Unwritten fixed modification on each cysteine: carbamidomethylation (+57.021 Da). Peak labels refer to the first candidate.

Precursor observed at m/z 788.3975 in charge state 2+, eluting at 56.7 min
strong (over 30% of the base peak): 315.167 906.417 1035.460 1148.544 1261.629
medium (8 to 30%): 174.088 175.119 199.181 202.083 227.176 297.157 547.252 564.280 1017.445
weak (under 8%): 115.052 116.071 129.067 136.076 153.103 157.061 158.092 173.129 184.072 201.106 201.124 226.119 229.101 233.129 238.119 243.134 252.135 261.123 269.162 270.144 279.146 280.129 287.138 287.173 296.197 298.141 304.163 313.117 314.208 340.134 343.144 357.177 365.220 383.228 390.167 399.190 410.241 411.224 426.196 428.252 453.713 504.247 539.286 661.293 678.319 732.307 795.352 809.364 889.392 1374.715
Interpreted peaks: y1 175.119 | y2 304.163 | y4 564.280 | y5 678.319 | y6 809.364 | y7 906.417 | y7++ 453.713 | y8 1035.460 | y9 1148.544 | y10 1261.629 | y11 1374.715 | b2 202.083 | b3 315.167 | b4 428.252 | y1-NH3 158.092 | y2-NH3 287.138 | y4-NH3 547.252 | y5-NH3 661.293 | y7-NH3 889.392 | y8-H2O 1017.445 | b2-H2O 184.072 | b3-H2O 297.157 | b3-NH3 298.141 | b4-H2O 410.241 | b4-NH3 411.224 | a2 174.088 | a3 287.173 | SI-CO internal 173.129 | IL-CO internal 199.181 | PM-CO internal 201.106 | SI internal 201.124 | IL internal 227.176 | PM internal 229.101 | PY-CO internal 233.129 | LE internal 243.134 | PY internal 261.123 | SIL-H2O internal 296.197 | SIL internal 314.208 | PMN internal 343.144 | PYE internal 390.167 | PMNPYE internal 732.307 | imm. Y 136.076
Ranked matches:
#1 NSILLEPMNPYER, probability 99%
Molecular formula: C69H110N18O22S
Calculated mass: 1574.7763 Da
Mass error: +2.6 ppm
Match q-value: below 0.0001
Source protein: RNA-binding protein KhpB (khpB, A0AAE6M8Q9)
Location: 184-196

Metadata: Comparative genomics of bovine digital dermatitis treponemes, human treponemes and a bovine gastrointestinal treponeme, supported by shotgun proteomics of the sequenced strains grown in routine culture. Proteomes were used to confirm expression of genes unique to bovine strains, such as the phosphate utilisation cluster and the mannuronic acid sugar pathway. The peptides result from digestion with trypsin. What were the spectra measured on? Q Exactive.